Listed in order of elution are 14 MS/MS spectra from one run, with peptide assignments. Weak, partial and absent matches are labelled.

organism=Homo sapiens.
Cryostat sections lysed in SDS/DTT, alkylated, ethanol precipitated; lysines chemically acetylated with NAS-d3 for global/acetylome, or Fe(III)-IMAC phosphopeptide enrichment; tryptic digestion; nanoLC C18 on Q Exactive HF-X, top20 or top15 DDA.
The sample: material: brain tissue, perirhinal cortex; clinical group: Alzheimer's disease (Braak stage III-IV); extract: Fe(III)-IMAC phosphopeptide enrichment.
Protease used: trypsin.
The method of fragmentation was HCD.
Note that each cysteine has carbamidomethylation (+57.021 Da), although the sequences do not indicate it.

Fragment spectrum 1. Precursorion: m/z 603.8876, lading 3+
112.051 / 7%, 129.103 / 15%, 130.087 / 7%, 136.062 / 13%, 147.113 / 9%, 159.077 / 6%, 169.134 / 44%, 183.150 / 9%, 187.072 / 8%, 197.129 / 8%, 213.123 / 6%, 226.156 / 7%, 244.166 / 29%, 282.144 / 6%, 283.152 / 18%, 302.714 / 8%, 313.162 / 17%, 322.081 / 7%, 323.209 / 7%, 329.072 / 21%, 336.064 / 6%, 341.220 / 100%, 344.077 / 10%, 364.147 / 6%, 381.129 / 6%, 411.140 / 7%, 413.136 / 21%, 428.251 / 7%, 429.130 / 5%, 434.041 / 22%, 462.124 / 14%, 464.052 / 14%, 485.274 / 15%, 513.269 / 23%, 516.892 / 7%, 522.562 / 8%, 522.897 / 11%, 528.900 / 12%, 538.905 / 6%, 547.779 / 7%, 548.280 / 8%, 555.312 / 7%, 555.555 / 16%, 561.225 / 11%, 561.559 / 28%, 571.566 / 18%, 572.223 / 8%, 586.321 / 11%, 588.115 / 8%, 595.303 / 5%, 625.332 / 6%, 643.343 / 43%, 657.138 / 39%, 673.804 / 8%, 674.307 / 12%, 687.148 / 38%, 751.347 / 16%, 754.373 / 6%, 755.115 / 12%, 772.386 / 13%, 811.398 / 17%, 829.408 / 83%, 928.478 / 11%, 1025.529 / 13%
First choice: KDVCIS[+79.9663]T[+79.9663]DDDCPPK
Match probability: 30%
Alternatives: none found
Peak annotations: 129.103 (y1-H2O) | 130.087 (y1-NH3) | 147.113 (y1) | 226.156 (y2-H2O) | 244.166 (y2) | 323.209 (y3-H2O) | 341.220 (y3)

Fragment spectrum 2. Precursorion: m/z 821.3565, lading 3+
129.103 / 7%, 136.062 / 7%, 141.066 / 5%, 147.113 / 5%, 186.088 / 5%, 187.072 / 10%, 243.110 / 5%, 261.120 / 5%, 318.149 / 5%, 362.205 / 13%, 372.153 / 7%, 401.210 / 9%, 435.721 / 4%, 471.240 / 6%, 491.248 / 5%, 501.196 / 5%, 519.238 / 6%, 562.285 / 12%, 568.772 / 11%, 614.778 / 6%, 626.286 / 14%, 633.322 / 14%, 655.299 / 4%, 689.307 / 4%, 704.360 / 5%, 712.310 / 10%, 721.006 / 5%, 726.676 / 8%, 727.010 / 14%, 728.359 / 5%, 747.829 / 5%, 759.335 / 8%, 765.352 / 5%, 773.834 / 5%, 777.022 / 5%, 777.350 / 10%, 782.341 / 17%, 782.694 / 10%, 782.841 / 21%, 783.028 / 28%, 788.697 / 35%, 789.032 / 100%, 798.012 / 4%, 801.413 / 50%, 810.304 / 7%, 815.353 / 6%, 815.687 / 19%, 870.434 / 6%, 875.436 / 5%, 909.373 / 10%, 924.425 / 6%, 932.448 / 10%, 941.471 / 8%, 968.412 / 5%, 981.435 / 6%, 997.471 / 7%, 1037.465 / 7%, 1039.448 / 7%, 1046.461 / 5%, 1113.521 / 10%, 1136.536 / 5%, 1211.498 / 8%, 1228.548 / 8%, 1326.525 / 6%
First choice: ALENELEAAQGNLS[+79.9663]QT[+79.9663]TQEQK
Match probability: 30%
Alternatives: none found
Peak annotations: 129.103 (y1-H2O) | 147.113 (y1) | 633.322 (y5) | 712.310 (y12-H3PO4++) | 747.829 (y13-H3PO4++) | 788.697 (prec-H3PO4+++) | 815.353 (prec-H2O+++) | 815.687 (prec-NH3+++) | 870.434 (b8) | 924.425 (b9-NH3) | 941.471 (b9)

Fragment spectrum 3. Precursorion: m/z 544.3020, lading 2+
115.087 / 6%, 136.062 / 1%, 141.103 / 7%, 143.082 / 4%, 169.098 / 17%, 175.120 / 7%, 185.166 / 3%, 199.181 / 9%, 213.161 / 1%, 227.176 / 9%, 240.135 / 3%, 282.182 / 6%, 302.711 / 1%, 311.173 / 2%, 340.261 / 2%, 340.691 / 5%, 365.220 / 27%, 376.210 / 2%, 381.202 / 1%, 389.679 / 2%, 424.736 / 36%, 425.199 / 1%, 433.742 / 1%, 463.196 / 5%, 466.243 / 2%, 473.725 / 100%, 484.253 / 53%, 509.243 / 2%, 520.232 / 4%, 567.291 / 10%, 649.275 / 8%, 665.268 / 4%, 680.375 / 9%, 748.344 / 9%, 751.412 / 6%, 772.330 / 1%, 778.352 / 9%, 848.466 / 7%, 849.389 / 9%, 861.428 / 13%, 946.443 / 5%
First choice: unknown

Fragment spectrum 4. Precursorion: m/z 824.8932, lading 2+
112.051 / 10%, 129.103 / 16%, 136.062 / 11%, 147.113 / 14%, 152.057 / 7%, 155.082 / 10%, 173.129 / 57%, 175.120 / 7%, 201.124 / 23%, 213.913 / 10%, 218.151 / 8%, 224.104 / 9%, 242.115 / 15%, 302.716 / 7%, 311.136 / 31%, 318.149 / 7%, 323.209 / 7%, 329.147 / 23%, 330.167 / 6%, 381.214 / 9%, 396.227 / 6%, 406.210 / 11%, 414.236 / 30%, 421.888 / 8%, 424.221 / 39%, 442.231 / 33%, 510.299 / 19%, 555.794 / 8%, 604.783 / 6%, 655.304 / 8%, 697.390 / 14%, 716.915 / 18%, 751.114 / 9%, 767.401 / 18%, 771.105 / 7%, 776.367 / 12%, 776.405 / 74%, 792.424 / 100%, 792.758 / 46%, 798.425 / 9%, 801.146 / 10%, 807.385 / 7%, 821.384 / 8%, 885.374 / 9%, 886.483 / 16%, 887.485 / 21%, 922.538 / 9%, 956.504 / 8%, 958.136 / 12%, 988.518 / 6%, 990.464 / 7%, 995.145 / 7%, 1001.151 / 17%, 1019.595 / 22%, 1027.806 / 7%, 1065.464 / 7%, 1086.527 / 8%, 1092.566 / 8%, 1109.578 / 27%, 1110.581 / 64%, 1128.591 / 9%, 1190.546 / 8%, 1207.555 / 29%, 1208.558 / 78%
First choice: no peptide assigned

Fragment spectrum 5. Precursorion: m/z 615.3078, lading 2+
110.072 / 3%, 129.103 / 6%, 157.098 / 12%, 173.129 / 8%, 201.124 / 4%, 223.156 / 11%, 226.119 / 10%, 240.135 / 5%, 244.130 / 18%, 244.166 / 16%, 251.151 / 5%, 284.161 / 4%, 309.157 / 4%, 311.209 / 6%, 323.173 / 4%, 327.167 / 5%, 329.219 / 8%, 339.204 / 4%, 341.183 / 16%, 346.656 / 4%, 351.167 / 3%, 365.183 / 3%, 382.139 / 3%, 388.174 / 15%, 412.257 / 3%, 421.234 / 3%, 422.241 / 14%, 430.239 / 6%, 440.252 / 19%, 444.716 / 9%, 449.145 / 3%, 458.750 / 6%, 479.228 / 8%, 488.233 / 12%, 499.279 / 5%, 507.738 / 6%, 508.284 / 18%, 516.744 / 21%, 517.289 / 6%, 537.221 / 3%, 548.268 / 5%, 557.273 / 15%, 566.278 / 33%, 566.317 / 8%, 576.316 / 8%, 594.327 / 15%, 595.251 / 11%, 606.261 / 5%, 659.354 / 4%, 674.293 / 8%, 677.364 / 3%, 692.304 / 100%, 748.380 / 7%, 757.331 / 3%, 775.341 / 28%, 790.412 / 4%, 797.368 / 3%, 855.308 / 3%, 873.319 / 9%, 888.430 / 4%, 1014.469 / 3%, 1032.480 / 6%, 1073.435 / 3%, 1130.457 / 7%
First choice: not identified

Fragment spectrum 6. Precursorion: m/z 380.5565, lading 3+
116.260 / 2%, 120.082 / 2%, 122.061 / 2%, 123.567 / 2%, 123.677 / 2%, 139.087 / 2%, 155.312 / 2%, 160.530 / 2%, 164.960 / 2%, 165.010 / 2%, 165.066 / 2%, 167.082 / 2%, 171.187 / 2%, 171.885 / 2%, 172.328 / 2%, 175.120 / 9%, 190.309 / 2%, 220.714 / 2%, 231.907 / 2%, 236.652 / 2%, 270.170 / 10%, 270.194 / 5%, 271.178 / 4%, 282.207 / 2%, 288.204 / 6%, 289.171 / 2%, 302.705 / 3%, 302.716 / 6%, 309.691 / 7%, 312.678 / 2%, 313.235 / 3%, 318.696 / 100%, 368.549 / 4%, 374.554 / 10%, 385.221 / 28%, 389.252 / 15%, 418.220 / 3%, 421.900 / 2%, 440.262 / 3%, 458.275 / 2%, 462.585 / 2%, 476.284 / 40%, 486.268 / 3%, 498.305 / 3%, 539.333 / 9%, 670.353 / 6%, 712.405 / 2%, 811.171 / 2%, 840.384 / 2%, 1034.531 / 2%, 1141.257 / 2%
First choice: no peptide assigned

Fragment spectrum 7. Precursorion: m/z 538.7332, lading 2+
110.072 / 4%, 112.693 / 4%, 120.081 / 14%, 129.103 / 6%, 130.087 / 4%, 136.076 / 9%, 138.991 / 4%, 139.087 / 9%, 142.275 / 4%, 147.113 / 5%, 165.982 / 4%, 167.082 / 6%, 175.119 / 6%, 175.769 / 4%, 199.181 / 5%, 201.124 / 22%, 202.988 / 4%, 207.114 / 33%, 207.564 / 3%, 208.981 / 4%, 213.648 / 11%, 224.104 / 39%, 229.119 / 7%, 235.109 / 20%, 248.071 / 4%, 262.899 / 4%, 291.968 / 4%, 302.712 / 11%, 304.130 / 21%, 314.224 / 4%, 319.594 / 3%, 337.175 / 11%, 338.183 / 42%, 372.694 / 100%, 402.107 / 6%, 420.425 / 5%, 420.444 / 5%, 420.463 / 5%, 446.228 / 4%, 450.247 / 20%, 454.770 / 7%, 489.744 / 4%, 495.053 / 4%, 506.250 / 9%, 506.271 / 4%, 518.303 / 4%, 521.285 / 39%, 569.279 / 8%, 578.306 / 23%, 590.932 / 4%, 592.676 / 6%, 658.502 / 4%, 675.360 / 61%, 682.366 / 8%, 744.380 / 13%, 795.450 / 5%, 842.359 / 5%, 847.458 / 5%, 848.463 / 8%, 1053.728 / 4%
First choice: no reliable match

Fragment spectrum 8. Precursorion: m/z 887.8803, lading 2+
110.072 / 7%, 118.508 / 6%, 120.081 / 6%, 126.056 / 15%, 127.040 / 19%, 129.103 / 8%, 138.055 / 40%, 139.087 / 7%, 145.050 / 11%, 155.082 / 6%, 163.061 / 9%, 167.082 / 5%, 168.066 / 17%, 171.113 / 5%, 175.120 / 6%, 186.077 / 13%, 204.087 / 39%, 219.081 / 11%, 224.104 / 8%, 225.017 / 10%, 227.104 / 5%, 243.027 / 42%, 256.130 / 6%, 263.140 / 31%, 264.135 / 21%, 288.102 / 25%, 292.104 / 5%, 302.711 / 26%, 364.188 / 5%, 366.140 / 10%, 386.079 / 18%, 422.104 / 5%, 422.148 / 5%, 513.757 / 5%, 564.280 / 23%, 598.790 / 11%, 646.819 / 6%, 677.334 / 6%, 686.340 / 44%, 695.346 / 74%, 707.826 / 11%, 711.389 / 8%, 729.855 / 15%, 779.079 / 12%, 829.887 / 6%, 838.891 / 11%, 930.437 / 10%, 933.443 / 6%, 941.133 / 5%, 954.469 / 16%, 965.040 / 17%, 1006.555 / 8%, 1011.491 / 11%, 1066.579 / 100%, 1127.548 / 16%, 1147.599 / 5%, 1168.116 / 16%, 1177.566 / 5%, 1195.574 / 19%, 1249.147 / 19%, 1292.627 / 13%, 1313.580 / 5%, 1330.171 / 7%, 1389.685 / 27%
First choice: not identified

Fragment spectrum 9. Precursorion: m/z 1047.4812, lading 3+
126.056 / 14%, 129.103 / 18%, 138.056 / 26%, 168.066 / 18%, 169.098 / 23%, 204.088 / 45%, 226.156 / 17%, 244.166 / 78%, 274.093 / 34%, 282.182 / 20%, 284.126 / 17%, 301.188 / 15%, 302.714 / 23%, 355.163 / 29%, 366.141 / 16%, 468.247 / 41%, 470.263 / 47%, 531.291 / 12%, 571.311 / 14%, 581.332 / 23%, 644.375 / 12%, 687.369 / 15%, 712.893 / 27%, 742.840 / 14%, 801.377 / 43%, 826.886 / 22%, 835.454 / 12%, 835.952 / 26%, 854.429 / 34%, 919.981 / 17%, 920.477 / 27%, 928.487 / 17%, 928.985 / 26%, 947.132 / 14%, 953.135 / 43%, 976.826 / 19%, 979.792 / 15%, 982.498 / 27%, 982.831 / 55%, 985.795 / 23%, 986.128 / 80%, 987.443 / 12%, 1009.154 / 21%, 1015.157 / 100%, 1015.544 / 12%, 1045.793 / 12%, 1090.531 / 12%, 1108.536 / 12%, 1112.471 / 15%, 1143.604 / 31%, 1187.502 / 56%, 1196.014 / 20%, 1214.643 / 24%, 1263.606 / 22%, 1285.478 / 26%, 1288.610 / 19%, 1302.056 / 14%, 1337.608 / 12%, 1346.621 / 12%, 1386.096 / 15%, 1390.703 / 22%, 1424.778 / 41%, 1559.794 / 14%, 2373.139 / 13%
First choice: unassigned

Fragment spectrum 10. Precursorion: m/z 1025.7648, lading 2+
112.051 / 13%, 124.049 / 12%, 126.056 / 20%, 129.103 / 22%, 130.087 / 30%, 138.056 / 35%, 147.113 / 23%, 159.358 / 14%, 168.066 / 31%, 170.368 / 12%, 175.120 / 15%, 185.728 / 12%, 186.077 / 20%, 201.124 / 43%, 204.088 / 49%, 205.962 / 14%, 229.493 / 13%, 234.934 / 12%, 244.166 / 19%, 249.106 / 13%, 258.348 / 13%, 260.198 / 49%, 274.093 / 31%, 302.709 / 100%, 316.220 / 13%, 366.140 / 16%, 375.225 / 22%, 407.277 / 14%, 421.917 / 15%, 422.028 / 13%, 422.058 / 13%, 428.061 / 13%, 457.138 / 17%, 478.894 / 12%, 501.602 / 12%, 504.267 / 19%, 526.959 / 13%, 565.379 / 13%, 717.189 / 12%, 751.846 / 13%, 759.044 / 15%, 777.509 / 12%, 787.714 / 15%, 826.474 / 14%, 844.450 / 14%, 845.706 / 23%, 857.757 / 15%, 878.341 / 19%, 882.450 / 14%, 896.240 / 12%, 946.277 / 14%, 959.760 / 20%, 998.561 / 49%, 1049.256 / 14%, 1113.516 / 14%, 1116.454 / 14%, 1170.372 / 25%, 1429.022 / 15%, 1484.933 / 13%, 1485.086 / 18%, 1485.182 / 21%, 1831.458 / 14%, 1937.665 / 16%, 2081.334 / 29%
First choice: not identified

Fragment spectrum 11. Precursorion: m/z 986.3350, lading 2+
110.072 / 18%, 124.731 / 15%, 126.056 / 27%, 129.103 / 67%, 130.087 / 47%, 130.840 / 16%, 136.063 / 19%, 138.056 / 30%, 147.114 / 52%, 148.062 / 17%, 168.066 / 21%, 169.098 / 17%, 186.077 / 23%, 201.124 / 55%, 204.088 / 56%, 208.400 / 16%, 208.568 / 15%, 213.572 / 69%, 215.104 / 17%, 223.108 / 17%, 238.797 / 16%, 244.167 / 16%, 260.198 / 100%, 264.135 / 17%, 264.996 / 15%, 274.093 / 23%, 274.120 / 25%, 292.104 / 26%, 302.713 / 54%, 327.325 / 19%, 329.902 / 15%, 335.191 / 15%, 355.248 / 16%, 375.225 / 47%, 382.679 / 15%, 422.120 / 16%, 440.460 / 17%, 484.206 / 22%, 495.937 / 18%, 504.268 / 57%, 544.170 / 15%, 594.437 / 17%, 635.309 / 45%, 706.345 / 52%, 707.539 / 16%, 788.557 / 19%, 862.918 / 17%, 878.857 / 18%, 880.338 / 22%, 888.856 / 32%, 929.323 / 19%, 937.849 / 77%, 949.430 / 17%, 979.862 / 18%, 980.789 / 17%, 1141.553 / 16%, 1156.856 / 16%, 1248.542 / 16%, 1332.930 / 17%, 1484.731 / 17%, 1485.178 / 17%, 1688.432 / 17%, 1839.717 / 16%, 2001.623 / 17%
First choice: no reliable match

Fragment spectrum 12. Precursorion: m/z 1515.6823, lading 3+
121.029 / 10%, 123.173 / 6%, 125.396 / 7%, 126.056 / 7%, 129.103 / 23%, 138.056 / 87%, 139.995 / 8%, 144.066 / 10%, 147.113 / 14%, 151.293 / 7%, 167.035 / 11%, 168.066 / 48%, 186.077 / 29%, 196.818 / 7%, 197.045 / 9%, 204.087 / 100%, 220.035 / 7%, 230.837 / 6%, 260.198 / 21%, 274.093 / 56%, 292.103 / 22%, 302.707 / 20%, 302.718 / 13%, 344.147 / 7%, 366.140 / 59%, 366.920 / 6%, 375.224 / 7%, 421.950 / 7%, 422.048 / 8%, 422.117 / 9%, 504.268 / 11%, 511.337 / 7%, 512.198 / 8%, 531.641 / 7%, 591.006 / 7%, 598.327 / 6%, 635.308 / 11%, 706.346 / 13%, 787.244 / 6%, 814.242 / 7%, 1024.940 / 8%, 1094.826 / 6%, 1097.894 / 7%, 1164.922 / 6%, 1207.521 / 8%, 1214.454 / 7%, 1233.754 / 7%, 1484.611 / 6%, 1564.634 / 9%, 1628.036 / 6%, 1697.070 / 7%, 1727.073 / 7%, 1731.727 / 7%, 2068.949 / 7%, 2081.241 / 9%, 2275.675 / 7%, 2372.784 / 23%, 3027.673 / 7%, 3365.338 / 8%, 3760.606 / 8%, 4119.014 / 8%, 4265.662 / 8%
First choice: no peptide assigned

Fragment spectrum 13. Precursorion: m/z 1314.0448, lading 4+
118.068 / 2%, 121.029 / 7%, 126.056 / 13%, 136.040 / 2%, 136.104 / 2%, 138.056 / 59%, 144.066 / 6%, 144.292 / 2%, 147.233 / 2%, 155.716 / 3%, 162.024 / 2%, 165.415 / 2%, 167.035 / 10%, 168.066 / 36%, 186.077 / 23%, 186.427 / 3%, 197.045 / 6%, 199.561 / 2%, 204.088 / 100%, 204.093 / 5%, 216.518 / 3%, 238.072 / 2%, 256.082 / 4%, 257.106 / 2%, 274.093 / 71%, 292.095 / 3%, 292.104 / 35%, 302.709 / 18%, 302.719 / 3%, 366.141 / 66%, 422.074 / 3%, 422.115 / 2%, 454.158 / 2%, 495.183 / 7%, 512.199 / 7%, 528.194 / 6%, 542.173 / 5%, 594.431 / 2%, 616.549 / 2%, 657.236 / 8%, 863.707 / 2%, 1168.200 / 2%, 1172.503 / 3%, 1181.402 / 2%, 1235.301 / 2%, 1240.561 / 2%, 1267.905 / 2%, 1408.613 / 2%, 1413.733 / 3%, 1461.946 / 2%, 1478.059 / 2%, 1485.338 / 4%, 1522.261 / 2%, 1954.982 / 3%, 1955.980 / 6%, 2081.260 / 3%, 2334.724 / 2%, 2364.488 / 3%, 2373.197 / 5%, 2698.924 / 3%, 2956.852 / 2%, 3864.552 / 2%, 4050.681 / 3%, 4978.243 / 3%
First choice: unassigned

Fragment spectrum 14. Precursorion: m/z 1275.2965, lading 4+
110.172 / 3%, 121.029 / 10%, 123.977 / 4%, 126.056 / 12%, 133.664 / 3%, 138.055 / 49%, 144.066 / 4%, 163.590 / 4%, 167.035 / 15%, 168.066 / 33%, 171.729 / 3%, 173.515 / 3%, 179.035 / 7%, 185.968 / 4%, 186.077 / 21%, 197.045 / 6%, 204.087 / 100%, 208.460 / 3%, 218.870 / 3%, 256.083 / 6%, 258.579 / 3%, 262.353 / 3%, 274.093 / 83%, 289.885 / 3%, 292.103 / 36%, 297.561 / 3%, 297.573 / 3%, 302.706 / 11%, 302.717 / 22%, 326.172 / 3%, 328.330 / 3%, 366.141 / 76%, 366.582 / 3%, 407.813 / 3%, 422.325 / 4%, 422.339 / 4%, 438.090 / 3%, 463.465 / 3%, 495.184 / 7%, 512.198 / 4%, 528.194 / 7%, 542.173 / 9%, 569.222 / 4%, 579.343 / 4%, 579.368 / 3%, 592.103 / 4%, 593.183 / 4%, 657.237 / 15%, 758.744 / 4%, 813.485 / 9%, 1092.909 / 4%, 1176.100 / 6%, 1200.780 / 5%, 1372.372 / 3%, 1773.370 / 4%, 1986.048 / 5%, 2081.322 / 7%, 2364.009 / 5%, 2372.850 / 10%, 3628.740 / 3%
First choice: unassigned